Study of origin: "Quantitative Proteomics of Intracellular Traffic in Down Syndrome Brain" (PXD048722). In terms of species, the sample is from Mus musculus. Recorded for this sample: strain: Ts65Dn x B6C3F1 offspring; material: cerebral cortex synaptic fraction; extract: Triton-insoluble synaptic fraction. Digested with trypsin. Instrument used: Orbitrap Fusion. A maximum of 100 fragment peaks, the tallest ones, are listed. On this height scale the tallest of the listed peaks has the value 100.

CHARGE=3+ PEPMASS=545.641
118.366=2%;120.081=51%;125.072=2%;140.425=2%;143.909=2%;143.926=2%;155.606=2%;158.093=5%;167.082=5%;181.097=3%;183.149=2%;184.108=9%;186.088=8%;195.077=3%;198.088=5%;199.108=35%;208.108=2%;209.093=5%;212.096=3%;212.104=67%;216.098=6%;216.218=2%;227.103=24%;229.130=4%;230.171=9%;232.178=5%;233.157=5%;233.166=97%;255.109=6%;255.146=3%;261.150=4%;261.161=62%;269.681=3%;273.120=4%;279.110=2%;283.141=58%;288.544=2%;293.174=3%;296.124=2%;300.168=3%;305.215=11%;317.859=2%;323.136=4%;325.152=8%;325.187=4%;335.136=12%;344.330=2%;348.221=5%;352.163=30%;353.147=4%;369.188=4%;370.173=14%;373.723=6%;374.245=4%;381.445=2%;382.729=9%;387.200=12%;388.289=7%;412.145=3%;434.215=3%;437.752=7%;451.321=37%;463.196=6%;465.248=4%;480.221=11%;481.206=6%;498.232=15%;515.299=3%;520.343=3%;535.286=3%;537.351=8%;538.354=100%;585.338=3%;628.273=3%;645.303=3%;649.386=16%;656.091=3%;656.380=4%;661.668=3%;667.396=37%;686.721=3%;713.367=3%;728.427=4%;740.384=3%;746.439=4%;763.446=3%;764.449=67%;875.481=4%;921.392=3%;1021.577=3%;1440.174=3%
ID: FLIPNASQPESK(+304.21), probability 99%
Mods: a TMTpro tag on K12
Backbone bonds with an ion: 8 of 11
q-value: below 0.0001
Taxon: Mus musculus
Measured neutral mass: 1633.901 Da
Residues whose order the peaks leave open: F1-L2, P4-N5, S7-Q8
Assigned peaks: 120.081 immonium F | 158.093 internal NA-CO | 184.108 internal PN-CO | 186.088 internal NA | 198.088 internal SQ-H2O | 199.108 internal PE-CO | 209.093 internal PE-H2O | 212.104 internal PN | 216.098 internal SQ | 227.103 internal PE | 233.166 a2+ | 255.109 internal NAS-H2O | 261.161 b2+ | 269.681 y2++ | 273.120 internal NAS | 283.141 internal PNA | 305.215 tag ion | 325.187 internal IPN | 370.173 internal PNAS | 373.723 y4-H2O++ | 374.245 b3+ | 382.729 y4++ | 437.752 y5-H2O++ | 451.321 y1+ | 498.232 internal PNASQ | 520.343 y2-H2O+ | 538.354 y2+ | 585.338 b5+ | 649.386 y3-H2O+ | 656.380 b6+ | 667.396 y3+ | 746.439 y4-H2O+ | 764.449 y4+ | 875.481 y5-NH3+